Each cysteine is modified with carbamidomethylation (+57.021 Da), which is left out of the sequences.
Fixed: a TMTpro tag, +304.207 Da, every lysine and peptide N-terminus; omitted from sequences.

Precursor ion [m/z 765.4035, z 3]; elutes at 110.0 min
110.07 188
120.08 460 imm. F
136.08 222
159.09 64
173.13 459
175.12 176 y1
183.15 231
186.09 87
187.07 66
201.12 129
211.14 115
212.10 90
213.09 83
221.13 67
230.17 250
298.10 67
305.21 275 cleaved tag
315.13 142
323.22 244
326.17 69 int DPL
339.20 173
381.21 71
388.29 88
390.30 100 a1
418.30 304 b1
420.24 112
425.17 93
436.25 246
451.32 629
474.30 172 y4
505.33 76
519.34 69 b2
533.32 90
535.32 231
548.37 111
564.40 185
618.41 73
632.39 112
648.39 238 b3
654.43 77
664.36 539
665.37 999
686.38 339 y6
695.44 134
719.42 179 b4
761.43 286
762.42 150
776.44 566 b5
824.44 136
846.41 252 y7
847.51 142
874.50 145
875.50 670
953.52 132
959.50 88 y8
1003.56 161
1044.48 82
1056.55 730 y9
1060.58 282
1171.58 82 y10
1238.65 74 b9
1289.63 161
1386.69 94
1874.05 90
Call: ITEAGVTFDPLCPDLVSR
P(correct): 0.99
Monoisotopic mass: 2293.1949 Da | Mass error: -2.7 ppm | Protein: Protein-glucosylgalactosylhydroxylysine glucosidase (Pgghg, Q8BP56) | Position in protein: 603-620 | Residues the ladder does not order: V6-F8, P13-D14, L15-S17

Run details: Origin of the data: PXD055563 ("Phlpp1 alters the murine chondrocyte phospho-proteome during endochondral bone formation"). The sample was taken from Mus musculus. Sample conditions: material: chondrocytes; extract: total protein (unenriched); fraction: 03. Digestion of the proteins employed trypsin. Instrument = Orbitrap Fusion Lumos.